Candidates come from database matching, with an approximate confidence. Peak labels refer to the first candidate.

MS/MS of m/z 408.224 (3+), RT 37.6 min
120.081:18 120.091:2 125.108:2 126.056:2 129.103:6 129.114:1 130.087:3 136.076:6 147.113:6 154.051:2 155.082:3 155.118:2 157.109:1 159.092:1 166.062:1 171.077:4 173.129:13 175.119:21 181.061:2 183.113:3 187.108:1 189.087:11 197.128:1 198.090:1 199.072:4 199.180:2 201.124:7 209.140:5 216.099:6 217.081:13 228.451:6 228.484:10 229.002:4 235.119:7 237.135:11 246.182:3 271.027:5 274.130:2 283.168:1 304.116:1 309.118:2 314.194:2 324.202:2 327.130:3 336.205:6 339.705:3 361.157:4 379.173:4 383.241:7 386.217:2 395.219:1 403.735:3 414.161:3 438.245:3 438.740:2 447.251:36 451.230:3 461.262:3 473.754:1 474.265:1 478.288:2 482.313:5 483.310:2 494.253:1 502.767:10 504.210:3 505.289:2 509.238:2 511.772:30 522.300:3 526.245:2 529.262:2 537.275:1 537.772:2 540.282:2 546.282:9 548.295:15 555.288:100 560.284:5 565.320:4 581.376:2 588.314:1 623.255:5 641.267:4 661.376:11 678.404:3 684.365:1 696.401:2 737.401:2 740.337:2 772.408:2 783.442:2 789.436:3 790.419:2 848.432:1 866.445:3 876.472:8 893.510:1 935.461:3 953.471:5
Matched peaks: [(175.119, "y1 +R"), (478.288, "y3 +FR"), (565.320, "y4 +S"), (678.404, "y5 +L"), (339.705, "y5(2+)"), (403.735, "y6(2+) +Q"), (447.251, "y7(2+) +S"), (511.772, "y8(2+) +E"), (555.288, "y9(2+) +S"), (201.124, "b2 +LS"), (157.109, "y1-H2O"), (314.194, "y2-NH3"), (461.262, "y3-NH3"), (548.295, "y4-NH3"), (661.376, "y5-NH3"), (789.436, "y6-NH3"), (395.219, "y6-NH3(2+)"), (876.472, "y7-NH3"), (438.245, "y7-H2O(2+)"), (438.740, "y7-NH3(2+)"), (502.767, "y8-H2O(2+)"), (546.282, "y9-H2O(2+)"), (183.113, "b2-H2O"), (173.129, "a2"), (189.087, "internal-SE-CO"), (199.072, "internal-SE-H2O"), (216.099, "internal-SQ"), (217.081, "internal-SE"), (304.116, "internal-SES"), (120.081, "immonium F"), (129.114, "immonium R")]
Best match: LSESQLSFRR (prob. 99%)
PTMs: none; Molecular formula: C52H87N17O17; Theoretical neutral mass: 1221.6466 Da; Explained intensity: 63%; Bonds covered: 8 of 9; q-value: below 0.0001; Organism: Homo sapiens; Observed mass: 1221.650 Da; Order not shown by the fragments: F8-R9
Probable second peptide in the scan: HPGSFDVVHVK, 3+, precursor 407.88. Ions: y1 147.113, b2 235.119, y2 246.182, b4 379.173, y3 383.241, y5 581.376, b6 641.267, y6 696.401, b7 740.337

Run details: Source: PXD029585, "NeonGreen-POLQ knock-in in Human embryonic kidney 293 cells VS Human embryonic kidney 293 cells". Organism(s): Homo sapiens. Recorded for this sample: strain: HEK-293T; material: nuclear extract; extract: mNeonGreen-Trap immunoprecipitation. Enzyme used for proteolysis: trypsin. Instrument: Orbitrap Exploris 480 (fragmentation by HCD).